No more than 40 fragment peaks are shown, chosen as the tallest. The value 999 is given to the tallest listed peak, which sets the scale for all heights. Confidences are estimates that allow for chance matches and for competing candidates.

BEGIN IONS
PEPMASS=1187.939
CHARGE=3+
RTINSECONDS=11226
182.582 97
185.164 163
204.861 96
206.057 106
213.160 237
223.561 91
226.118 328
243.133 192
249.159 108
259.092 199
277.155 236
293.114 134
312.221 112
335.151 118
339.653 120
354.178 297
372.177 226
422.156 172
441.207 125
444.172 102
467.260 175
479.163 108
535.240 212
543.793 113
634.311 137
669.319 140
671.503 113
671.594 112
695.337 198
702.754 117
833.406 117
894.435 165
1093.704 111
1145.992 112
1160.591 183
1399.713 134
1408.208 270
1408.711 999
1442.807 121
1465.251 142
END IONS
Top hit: VLEEYLPQQLSDEEVEAAIREIIAQTGATSMK
Est. probability: 60%
Explained peaks: {"y7": 695.337, "y9 +AQ": 894.435, "y26²⁺": 1408.208, "b2 +VL": 213.160, "b5 +EEY": 634.311, "a2": 185.164}

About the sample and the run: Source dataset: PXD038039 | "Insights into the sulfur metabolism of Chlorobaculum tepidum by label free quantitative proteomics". In terms of species, the sample is from Chlorobaculum tepidum TLS. Conditions of this sample: material: whole cell lysate; time: 40 hours post incubation. Proteins were cut into peptides with trypsin. Dissociation method: HCD.